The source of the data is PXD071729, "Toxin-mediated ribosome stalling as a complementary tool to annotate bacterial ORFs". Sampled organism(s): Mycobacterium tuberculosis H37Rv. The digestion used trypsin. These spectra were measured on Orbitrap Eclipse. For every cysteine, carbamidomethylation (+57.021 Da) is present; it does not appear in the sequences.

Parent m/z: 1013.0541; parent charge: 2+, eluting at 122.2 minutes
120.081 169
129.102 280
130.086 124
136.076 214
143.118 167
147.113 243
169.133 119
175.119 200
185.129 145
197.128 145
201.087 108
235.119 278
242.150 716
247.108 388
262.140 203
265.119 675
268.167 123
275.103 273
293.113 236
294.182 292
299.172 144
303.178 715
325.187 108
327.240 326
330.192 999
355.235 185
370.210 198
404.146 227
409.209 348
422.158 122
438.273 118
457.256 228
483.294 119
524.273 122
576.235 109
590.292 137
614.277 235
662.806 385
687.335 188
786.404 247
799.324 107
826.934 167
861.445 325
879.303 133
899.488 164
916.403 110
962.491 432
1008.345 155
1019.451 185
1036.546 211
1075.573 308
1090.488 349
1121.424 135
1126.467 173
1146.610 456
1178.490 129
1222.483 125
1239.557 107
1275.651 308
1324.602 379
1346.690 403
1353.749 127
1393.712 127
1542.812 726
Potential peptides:
1. LAGLQPVAEALTGTIATDQR: 0.99
Calculated mass: 2024.0902 Da
Explained intensity: 41%
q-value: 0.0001
Protein match: Trehalose monomycolate exporter MmpL3 (mmpL3, P9WJV5)
Residues: 163-182
Organism: Mycobacterium tuberculosis
Measured neutral mass: 2024.094 Da
Order not shown by the fragments: L1-A2, P6-V7, G13-I15, A16-D18
Marked peaks:
120.081 169 ?
129.102 280 ?
130.086 124 ?
136.076 214 ?
143.118 167 ?
147.113 243 ?
169.133 119 ?
175.119 200 y_1
185.129 145 b_2
197.128 145 ?
201.087 108 ?
235.119 278 ?
242.150 716 b_3
247.108 388 ?
262.140 203 ?
265.119 675 ?
268.167 123 internal PVA
275.103 273 ?
293.113 236 ?
294.182 292 ?
299.172 144 internal GLQ
303.178 715 y_2
325.187 108 internal QPV
327.240 326 a_4
330.192 999 ?
355.235 185 b_4
370.210 198 internal AGLQ
404.146 227 ?
409.209 348 ?
422.158 122 ?
438.273 118 internal LQPV
457.256 228 ?
483.294 119 b_5
524.273 122 ?
576.235 109 ?
590.292 137 y_5
614.277 235 ?
662.806 385 ?
687.335 188 ?
786.404 247 y_7-18
799.324 107 ?
826.934 167 y_16-18(2+)
861.445 325 y_8
879.303 133 ?
899.488 164 ?
916.403 110 ?
962.491 432 y_9
1008.345 155 ?
1019.451 185 ?
1036.546 211 ?
1075.573 308 y_10
1090.488 349 ?
1121.424 135 ?
1126.467 173 ?
1146.610 456 y_11
1178.490 129 ?
1222.483 125 ?
1239.557 107 ?
1275.651 308 y_12
1324.602 379 ?
1346.690 403 y_13
1353.749 127 ?
1393.712 127 ?
1542.812 726 y_15
Looks chimeric with: SDSGEGVDELHIVYTEFK (2+), giving y_1 (147.113); y_2 (294.182); y_4 (524.273); y_5 (687.335); y_7 (899.488); y_8 (1036.546); b_11 (1126.467); b_12 (1239.557)